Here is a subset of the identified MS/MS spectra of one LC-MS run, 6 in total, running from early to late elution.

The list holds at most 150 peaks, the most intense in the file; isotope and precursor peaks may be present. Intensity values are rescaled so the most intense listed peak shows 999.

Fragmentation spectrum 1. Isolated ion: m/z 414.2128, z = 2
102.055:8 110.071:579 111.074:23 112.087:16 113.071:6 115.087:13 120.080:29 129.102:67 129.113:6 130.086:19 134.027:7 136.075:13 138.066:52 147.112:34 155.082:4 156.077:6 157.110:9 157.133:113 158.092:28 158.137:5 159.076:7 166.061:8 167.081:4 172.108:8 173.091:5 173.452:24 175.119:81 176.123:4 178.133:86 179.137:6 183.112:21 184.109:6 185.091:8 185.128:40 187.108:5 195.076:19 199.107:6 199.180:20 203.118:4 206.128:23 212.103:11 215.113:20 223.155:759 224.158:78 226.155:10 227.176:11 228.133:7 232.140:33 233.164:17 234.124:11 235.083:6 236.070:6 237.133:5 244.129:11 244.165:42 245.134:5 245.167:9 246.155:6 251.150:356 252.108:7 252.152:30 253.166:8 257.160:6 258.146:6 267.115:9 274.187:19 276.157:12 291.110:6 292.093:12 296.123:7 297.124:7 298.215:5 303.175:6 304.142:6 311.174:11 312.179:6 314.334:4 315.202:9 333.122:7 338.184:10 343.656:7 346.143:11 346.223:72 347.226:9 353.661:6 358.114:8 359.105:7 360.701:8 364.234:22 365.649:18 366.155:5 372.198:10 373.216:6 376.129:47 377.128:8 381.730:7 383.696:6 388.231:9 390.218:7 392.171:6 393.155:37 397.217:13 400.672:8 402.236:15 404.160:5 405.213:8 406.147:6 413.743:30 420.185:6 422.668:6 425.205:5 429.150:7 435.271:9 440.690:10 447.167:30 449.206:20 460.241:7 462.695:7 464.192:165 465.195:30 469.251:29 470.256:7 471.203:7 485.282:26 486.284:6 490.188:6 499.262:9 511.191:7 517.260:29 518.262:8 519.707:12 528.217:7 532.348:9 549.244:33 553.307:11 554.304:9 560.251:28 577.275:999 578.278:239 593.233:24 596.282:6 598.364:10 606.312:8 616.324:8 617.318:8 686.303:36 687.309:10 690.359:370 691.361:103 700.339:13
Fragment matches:
m/z 110.071: H immonium
m/z 111.074: H immonium isotope
m/z 112.087: R-NH3 immonium
m/z 129.113: R immonium
m/z 157.110: y1-H2O
m/z 157.133: int(IA-CO)
m/z 158.092: y1-NH3
m/z 158.137: int(IA-CO) isotope
m/z 175.119: y1
m/z 176.123: y1 isotope
m/z 185.128: int(IA)
m/z 199.180: int(II-CO)
m/z 215.113: y2-NH3
m/z 223.155: a2
m/z 224.158: a2 isotope
m/z 227.176: int(II)
m/z 232.140: y2
m/z 251.150: b2
m/z 252.152: b2 isotope
m/z 298.215: int(IIA)
m/z 346.143: int(IAC[+58.0055])
m/z 346.223: b3-H2O
m/z 347.226: b3-H2O isotope
m/z 364.234: b3
m/z 376.129: y3-NH3
m/z 393.155: y3
m/z 435.271: b4
m/z 447.167: y4-NH3
m/z 464.192: y4
m/z 465.195: y4 isotope
m/z 560.251: y5-NH3
m/z 577.275: y5
m/z 578.278: y5 isotope
m/z 596.282: b5
m/z 690.359: y6
m/z 691.361: y6 isotope
Peptide call: HIIAC[+58.0055]GR
Estimated probability: 90%
Neutral mass: 826.411 Da

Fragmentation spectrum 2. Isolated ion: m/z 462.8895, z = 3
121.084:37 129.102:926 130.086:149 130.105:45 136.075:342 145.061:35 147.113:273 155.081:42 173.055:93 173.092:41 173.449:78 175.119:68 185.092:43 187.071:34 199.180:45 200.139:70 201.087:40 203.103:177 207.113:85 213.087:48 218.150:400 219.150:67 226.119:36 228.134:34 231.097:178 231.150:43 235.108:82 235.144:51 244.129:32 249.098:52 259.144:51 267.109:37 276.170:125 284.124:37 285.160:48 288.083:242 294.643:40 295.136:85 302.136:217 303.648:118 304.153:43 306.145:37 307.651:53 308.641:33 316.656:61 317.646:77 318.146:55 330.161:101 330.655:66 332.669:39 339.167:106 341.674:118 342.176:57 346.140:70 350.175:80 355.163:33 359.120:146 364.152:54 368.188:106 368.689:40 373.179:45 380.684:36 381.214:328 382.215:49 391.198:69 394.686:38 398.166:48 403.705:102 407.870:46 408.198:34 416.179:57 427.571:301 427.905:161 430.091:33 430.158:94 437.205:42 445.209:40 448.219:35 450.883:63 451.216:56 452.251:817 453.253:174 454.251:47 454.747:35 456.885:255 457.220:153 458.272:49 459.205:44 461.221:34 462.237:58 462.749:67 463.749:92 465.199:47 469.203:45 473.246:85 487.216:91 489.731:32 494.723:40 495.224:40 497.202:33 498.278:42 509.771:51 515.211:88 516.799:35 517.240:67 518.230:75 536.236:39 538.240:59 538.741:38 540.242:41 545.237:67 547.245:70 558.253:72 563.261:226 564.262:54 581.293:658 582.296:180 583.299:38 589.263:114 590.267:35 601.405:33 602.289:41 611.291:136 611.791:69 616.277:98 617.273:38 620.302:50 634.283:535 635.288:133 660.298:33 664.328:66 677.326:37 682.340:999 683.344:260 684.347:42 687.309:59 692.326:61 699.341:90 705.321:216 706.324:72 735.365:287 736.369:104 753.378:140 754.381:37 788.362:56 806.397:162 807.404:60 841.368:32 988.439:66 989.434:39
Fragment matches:
m/z 129.102: y1-H2O
m/z 130.086: y1-NH3
m/z 130.105: y1-H2O isotope
m/z 136.075: Y immonium
m/z 145.061: int(DG-CO)
m/z 147.113: y1
m/z 155.081: int(AT-H2O)
m/z 173.055: int(DG)
m/z 173.092: int(AT)
m/z 187.071: int(DA)
m/z 200.139: y2-H2O
m/z 201.087: int(EA)
m/z 203.103: int(TE-CO)
m/z 207.113: int(AY-CO)
m/z 213.087: int(TE-H2O)
m/z 218.150: y2
m/z 231.097: int(TE)
m/z 235.108: int(AY)
m/z 244.129: int(KD)
m/z 259.144: b2-NH3
m/z 276.170: b2
m/z 284.124: int(ATE-H2O)
m/z 288.083: int(DGD)
m/z 302.136: int(ATE)
m/z 306.145: int(AYA)
m/z 308.641: b6-H2O²⁺
m/z 317.646: b6²⁺
m/z 318.146: b6²⁺ isotope
m/z 332.669: y6-H2O²⁺
m/z 341.674: y6²⁺
m/z 342.176: y6²⁺ isotope
m/z 346.140: int(EAY-H2O)
m/z 359.120: int(DGDA)
m/z 364.152: int(EAY)
m/z 368.188: y7-H2O²⁺
m/z 368.689: y7-H2O²⁺ isotope
m/z 381.214: y3
m/z 382.215: y3 isotope
m/z 391.198: b3
m/z 394.686: b8-H2O²⁺
m/z 403.705: y8-H2O²⁺
m/z 416.179: int(KDGD)
m/z 448.219: b4
m/z 452.251: y4
m/z 453.253: y4 isotope
m/z 456.885: parent-H2O³⁺
m/z 457.220: parent-H2O³⁺ isotope
m/z 459.205: b9-H2O²⁺
m/z 461.221: y9-H2O²⁺
m/z 465.199: int(TEAY)
m/z 489.731: y10-H2O²⁺
m/z 494.723: b10-H2O²⁺
m/z 495.224: b10-H2O²⁺ isotope
m/z 545.237: b5-H2O
m/z 547.245: y11-H2O²⁺
m/z 581.293: y5
m/z 582.296: y5 isotope
m/z 583.299: y5 2nd isotope
m/z 611.291: y12-H2O²⁺
m/z 611.791: y12-H2O²⁺ isotope
m/z 616.277: b6-H2O
m/z 620.302: y12²⁺
m/z 634.283: b6
m/z 635.288: b6 isotope
m/z 664.328: y6-H2O
m/z 677.326: a7
m/z 682.340: y6
m/z 683.344: y6 isotope
m/z 684.347: y6 2nd isotope
m/z 687.309: b7-H2O
m/z 705.321: b7
m/z 706.324: b7 isotope
m/z 735.365: y7-H2O
m/z 736.369: y7-H2O isotope
m/z 753.378: y7
m/z 754.381: y7 isotope
m/z 788.362: b8-H2O
m/z 806.397: y8-H2O
m/z 807.404: y8-H2O isotope
m/z 988.439: b10-H2O
Peptide call: FKDGDAATEAYAK
Estimated probability: 99%
Modified residues: none | Calculated mass: 1385.6463 Da | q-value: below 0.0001 | Neutral mass: 1385.647 Da | Residues the ladder does not order: D5-A6

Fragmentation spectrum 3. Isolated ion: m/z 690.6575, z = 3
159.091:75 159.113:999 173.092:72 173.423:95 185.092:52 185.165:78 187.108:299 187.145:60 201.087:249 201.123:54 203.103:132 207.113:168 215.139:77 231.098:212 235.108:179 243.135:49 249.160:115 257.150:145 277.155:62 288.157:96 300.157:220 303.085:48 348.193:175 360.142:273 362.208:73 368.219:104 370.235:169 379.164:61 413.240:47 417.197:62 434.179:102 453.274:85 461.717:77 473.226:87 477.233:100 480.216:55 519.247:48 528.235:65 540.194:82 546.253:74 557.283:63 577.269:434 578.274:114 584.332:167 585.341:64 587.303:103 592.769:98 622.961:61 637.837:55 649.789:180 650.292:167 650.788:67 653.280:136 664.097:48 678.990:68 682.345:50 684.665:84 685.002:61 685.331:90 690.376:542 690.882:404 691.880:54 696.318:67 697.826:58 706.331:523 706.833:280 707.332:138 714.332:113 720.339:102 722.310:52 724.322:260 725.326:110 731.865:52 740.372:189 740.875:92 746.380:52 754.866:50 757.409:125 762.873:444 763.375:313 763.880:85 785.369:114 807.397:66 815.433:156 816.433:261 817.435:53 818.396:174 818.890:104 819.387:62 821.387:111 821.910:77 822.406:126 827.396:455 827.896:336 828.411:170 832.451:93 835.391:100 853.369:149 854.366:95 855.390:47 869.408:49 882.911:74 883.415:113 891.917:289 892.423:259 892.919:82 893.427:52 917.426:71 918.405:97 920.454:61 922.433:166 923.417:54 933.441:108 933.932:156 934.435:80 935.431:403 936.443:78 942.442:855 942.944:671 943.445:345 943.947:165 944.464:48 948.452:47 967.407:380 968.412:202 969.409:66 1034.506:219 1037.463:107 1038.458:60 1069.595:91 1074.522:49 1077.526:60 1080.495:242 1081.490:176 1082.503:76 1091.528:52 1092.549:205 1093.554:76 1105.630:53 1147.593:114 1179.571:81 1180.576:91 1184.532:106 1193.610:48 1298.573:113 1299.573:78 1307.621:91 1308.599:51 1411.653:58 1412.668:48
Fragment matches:
m/z 159.113: a2
m/z 187.108: b2
m/z 201.123: y2-NH3
m/z 203.103: int(TE-CO)
m/z 215.139: int(EI-CO)
m/z 231.098: int(TE)
m/z 243.135: int(EI)
m/z 288.157: b3
m/z 360.142: int(TEE)
m/z 379.164: y3
m/z 417.197: b4
m/z 461.717: y8²⁺
m/z 473.226: int(TEEI)
m/z 480.216: y4
m/z 528.235: b5-H2O
m/z 546.253: b5
m/z 577.269: y5
m/z 578.274: y5 isotope
m/z 592.769: y10²⁺
m/z 649.789: y11²⁺
m/z 650.292: y11²⁺ isotope
m/z 650.788: y11²⁺ 2nd isotope
m/z 684.665: parent-H2O³⁺
m/z 685.002: parent-H2O³⁺ isotope
m/z 685.331: parent-H2O³⁺ 2nd isotope
m/z 696.318: y6-H2O
m/z 697.826: y12-NH3²⁺
m/z 706.331: y12²⁺
m/z 706.833: y12²⁺ isotope
m/z 707.332: y12²⁺ 2nd isotope
m/z 714.332: y6
m/z 762.873: y13²⁺
m/z 763.375: y13²⁺ isotope
m/z 763.880: y13²⁺ 2nd isotope
m/z 785.369: y7
m/z 818.396: y14-H2O²⁺
m/z 827.396: y14²⁺
m/z 827.896: y14²⁺ isotope
m/z 882.911: y15-H2O²⁺
m/z 883.415: y15-NH3²⁺
m/z 891.917: y15²⁺
m/z 892.423: y15²⁺ isotope
m/z 892.919: y15²⁺ 2nd isotope
m/z 893.427: y15²⁺ 3rd isotope
m/z 918.405: b16-NH3²⁺
m/z 922.433: y8
m/z 933.441: y16-H2O²⁺
m/z 933.932: y16-NH3²⁺
m/z 934.435: y16-NH3²⁺ isotope
m/z 942.442: y16²⁺
m/z 942.944: y16²⁺ isotope
m/z 943.445: y16²⁺ 2nd isotope
m/z 943.947: y16²⁺ 3rd isotope
m/z 1037.463: y9
m/z 1038.458: y9 isotope
m/z 1184.532: y10
m/z 1298.573: y11
m/z 1299.573: y11 isotope
m/z 1411.653: y12
m/z 1412.668: y12 isotope
Peptide call: SVTEEILNFDHAHPTC[+58.0055]AK
Estimated probability: 90%
Neutral mass: 2068.951 Da

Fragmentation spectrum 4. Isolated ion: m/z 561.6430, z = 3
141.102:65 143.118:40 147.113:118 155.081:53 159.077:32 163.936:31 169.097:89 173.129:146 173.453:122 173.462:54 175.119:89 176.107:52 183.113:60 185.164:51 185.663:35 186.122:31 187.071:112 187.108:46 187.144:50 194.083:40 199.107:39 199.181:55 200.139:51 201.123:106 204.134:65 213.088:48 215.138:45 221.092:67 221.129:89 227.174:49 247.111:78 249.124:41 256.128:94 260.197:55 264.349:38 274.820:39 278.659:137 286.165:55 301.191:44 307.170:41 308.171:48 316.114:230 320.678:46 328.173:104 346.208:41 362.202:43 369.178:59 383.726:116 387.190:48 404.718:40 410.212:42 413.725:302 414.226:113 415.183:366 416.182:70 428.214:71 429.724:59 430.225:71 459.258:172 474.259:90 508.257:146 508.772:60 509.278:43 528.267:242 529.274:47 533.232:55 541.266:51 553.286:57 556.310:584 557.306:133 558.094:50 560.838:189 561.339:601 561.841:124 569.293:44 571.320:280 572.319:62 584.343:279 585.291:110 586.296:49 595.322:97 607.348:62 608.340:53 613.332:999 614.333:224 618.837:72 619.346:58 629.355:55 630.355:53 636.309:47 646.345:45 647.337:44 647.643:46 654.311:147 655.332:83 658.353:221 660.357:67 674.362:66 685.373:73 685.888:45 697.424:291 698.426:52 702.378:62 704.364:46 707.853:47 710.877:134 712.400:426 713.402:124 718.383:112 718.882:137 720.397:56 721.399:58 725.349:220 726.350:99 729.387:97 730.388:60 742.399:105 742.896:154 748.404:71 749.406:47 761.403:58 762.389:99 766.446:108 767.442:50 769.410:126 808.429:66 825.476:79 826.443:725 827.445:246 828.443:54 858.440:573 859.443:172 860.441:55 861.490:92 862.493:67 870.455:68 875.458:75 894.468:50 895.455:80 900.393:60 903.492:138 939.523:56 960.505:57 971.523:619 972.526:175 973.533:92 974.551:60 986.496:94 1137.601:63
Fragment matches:
m/z 147.113: y1
m/z 169.097: b2-NH3
m/z 186.122: b2
m/z 187.108: y2-NH3
m/z 204.134: y2
m/z 221.129: y5-H2O²⁺
m/z 256.128: int(PGT)
m/z 278.659: y6²⁺
m/z 307.170: y7²⁺
m/z 362.202: y4
m/z 429.724: b8²⁺
m/z 459.258: y5
m/z 556.310: y6
m/z 584.343: b6
m/z 595.322: y7-H2O
m/z 613.332: y7
m/z 614.333: y7 isotope
m/z 697.424: b7
m/z 698.426: b7 isotope
m/z 712.400: y8
m/z 713.402: y8 isotope
m/z 825.476: y9
m/z 858.440: b8
m/z 859.443: b8 isotope
m/z 860.441: b8 2nd isotope
m/z 971.523: b9
m/z 972.526: b9 isotope
m/z 973.533: b9 2nd isotope
m/z 986.496: y10
Peptide call: KGTSPIIC[+58.0055]LVGPPGTGK
Estimated probability: 90%
Neutral mass: 1681.907 Da

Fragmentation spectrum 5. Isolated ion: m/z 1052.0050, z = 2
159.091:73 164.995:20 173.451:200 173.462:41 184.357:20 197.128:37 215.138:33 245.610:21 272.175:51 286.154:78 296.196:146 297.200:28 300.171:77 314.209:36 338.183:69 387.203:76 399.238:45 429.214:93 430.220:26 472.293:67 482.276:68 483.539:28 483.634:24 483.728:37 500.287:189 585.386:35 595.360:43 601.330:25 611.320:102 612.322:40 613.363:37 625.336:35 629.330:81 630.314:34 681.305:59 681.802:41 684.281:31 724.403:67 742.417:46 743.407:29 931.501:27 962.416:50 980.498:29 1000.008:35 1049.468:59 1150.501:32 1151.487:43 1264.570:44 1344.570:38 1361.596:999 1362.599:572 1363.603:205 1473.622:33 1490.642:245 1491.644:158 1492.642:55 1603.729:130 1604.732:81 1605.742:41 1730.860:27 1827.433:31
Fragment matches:
m/z 159.091: W immonium
m/z 197.128: b2-H2O
m/z 215.138: b2
m/z 272.175: int(WL-CO)
m/z 286.154: int(VW)
m/z 296.196: b3-H2O
m/z 297.200: b3-H2O isotope
m/z 300.171: int(WL)
m/z 314.209: b3
m/z 338.183: y2
m/z 387.203: int(TVW)
m/z 399.238: int(VWL)
m/z 429.214: int(WLE)
m/z 430.220: int(WLE) isotope
m/z 472.293: a4
m/z 482.276: b4-H2O
m/z 500.287: b4
m/z 595.360: b5-H2O
m/z 613.363: b5
m/z 681.305: y12²⁺
m/z 681.802: y12²⁺ isotope
m/z 724.403: b6-H2O
m/z 742.417: b6
m/z 962.416: y8
m/z 1049.468: y9
m/z 1150.501: y10
m/z 1344.570: y12-NH3
m/z 1361.596: y12
m/z 1362.599: y12 isotope
m/z 1363.603: y12 2nd isotope
m/z 1473.622: y13-NH3
m/z 1490.642: y13
m/z 1491.644: y13 isotope
m/z 1492.642: y13 2nd isotope
m/z 1603.729: y14
m/z 1604.732: y14 isotope
m/z 1605.742: y14 2nd isotope
Peptide call: ITVWLEPNTSSSSAYEYR
Estimated probability: 99%
Modified residues: none | Calculated mass: 2101.9956 Da | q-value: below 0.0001 | Neutral mass: 2101.995 Da | Residues the ladder does not order: I1-T2, P7-N8, S11-E16, Y17-R18

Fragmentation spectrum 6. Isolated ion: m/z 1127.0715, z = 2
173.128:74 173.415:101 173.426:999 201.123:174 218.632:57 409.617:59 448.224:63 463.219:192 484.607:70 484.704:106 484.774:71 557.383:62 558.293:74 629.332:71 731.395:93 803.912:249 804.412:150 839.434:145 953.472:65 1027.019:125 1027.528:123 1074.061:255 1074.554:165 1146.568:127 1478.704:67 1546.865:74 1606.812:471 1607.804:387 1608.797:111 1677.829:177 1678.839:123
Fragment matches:
m/z 173.128: a2
m/z 201.123: b2
m/z 463.219: b4
m/z 558.293: b5-H2O
m/z 629.332: b6-H2O
m/z 731.395: y6
m/z 803.912: y14²⁺
m/z 804.412: y14²⁺ isotope
m/z 839.434: y15²⁺
m/z 953.472: y17²⁺
m/z 1027.019: y18²⁺
m/z 1027.528: y18²⁺ isotope
m/z 1146.568: y10
m/z 1606.812: y14
m/z 1607.804: y14 isotope
m/z 1608.797: y14 2nd isotope
m/z 1677.829: y15
m/z 1678.839: y15 isotope
Peptide call: TVFDIAPSYLSAQEGEELRK
Estimated probability: 90%
Modified residues: none | Calculated mass: 2252.1325 Da | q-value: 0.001 | Neutral mass: 2252.128 Da | Residues the ladder does not order: T1-V2, P7-L10, S11-E14, G15-K20

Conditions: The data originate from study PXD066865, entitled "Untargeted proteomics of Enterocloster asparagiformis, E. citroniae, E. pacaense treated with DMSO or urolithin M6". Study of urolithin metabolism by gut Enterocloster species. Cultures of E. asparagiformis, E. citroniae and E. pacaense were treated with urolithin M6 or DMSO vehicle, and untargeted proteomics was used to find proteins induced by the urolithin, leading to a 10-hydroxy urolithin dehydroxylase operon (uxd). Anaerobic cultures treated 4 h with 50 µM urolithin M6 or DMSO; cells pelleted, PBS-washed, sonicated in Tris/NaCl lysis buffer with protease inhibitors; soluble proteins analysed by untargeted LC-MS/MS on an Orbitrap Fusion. Sample conditions: material: cell lysate; treatment: vehicle (DMSO); time: 4 h. Protein digestion was performed with trypsin. The spectra were recorded on Orbitrap Fusion.